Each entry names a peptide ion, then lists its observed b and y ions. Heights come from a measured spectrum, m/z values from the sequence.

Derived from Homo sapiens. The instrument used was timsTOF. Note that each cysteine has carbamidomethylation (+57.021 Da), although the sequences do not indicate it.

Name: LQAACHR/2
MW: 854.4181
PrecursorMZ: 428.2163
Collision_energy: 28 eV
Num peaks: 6
312.178 100 y(2)
472.209 23 y(3)
543.246 72 y(4)
614.283 95 y(5)
681.314 45 b(6)
742.341 8 y(6)

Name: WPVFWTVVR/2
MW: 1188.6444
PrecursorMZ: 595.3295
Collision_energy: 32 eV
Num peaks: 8
274.187 10 y(2)
284.139 55 b(2)
383.208 79 b(3)
474.303 83 y(4)
660.383 61 y(5)
807.451 97 y(6)
906.520 11 y(7)
1003.572 100 y(8)

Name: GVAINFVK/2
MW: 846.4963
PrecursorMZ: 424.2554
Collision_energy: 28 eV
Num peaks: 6
393.250 77 y(3)
507.293 72 y(4)
602.330 55 b(6)
620.377 66 y(5)
691.414 100 y(6)
701.398 44 b(7)

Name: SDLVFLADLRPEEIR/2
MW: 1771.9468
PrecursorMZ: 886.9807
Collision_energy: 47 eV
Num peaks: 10
288.203 91 y(2)
316.150 71 b(3)
415.219 9 b(4)
417.246 60 y(3)
562.287 100 b(5)
643.341 32 y(5)
861.435 26 b(8)
912.526 31 y(7)
1027.553 75 y(8)
1356.716 24 b(12)

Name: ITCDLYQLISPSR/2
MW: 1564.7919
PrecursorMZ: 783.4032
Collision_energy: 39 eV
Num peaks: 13
359.204 70 y(3)
446.236 55 y(4)
490.197 70 b(4)
559.320 100 y(5)
603.281 40 b(5)
672.404 87 y(6)
766.344 24 b(6)
800.462 48 y(7)
963.526 71 y(8)
1076.610 60 y(9)
1191.637 58 y(10)
1207.603 42 b(10)
1351.667 11 y(11)

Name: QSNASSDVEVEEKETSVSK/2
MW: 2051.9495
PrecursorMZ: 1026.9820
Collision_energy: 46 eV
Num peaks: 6
216.098 100 b(2)
401.178 60 b(4)
690.269 53 b(7)
778.430 17 y(7)
907.473 93 y(8)
1017.448 20 b(10)

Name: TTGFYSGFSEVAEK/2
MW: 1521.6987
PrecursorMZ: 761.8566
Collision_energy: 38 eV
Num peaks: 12
260.124 60 b(3)
276.155 53 y(2)
407.193 45 b(4)
446.261 44 y(4)
570.256 58 b(5)
575.304 62 y(5)
657.288 100 b(6)
662.336 56 y(6)
809.404 62 y(7)
866.425 73 y(8)
953.457 68 y(9)
1116.521 32 y(10)

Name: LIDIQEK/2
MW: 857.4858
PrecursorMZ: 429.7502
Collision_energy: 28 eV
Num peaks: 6
276.155 34 y(2)
342.202 53 b(3)
404.214 31 y(3)
517.298 91 y(4)
632.325 100 y(5)
745.409 42 y(6)

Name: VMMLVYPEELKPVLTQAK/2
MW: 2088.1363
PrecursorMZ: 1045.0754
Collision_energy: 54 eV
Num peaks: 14
362.157 51 b(3)
447.256 12 y(4)
475.241 100 b(4)
560.340 28 y(5)
574.309 87 b(5)
737.372 22 b(6)
756.461 84 y(7)
884.556 28 y(8)
997.640 19 y(9)
1126.683 18 y(10)
1205.594 39 b(10)
1255.726 35 y(11)
1352.778 49 y(12)
1515.842 15 y(13)

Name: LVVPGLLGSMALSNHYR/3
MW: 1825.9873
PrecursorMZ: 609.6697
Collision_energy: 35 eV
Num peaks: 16
213.160 82 b(2)
395.204 100 y(6)++
409.281 46 b(4)
496.243 49 y(8)++
568.269 10 y(10)++
589.284 89 y(4)
624.811 46 y(11)++
676.316 67 y(5)
709.864 84 y(13)++
758.390 64 y(14)++
789.400 68 y(6)
860.437 16 y(7)
1078.510 50 y(9)
1135.531 10 y(10)
1248.615 59 y(11)
1361.699 42 y(12)

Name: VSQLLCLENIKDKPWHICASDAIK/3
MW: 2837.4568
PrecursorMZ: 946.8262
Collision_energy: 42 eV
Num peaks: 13
315.166 74 b(3)
428.250 9 b(4)
541.334 33 b(5)
649.322 44 y(11)++
701.365 66 b(6)
713.369 100 y(12)++
764.361 79 y(7)
814.449 29 b(7)
877.445 33 y(8)
948.493 85 y(16)++
1069.557 48 y(18)++
1149.572 22 y(19)++
1425.731 27 y(12)

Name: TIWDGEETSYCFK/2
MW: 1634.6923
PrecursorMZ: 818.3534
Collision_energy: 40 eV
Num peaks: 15
215.139 80 b(2)
294.181 45 y(2)
454.212 100 y(3)
516.245 53 b(4)
573.267 87 b(5)
617.275 48 y(4)
702.309 48 b(6)
704.307 86 y(5)
805.355 96 y(6)
831.352 48 b(7)
934.398 9 y(7)
1063.440 19 y(8)
1120.462 45 y(9)
1235.489 23 y(10)
1421.568 31 y(11)

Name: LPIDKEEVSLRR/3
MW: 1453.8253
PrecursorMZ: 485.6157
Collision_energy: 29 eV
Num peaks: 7
508.796 66 y(8)++
531.336 35 y(4)
566.309 52 y(9)++
567.350 30 b(5)
622.852 47 y(10)++
671.378 74 y(11)++
759.447 100 y(6)

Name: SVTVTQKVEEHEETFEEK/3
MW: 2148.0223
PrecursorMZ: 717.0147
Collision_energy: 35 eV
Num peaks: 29
276.155 38 y(2)
288.155 21 b(3)
387.224 26 b(4)
405.198 26 y(3)
488.271 30 b(5)
524.733 93 y(8)++
552.266 18 y(4)
589.254 38 y(9)++
619.822 40 b(11)++
653.314 18 y(5)
703.310 28 y(11)++
767.357 32 y(12)++
782.357 30 y(6)
799.389 34 b(14)++
831.386 34 y(13)++
843.493 19 b(8)
872.923 36 b(15)++
881.910 100 y(14)++
911.399 24 y(7)
931.444 47 y(15)++
937.444 19 b(16)++
972.536 25 b(9)
981.968 72 y(16)++
1001.966 24 b(17)++
1048.458 17 y(8)
1101.579 4 b(10)
1177.501 22 y(9)
1306.543 3 y(10)
1405.612 18 y(11)